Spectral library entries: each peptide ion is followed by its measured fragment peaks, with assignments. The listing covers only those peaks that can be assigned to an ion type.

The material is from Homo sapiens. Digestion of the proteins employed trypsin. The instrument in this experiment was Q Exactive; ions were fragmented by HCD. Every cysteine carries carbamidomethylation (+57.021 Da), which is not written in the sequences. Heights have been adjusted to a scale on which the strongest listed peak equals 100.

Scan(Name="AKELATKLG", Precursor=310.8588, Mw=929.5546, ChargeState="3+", peakList=[(74.061, 7, "immonium T"), (84.045, 12, "immonium E-H2O"), (84.081, 29, "immonium K-NH3"), (86.097, 100, "immonium L/I"), (102.055, 7, "immonium E"), (200.139, 12, "b2"), (304.855, 7, "p-H2O^3"), (317.218, 10, "y3"), (329.181, 14, "b3"), (343.233, 12, "internal TKL"), (414.270, 8, "a4"), (418.265, 25, "y4"), (442.266, 14, "b4"), (471.292, 9, "y5-H2O"), (489.303, 7, "y5")])
Confidence: 99%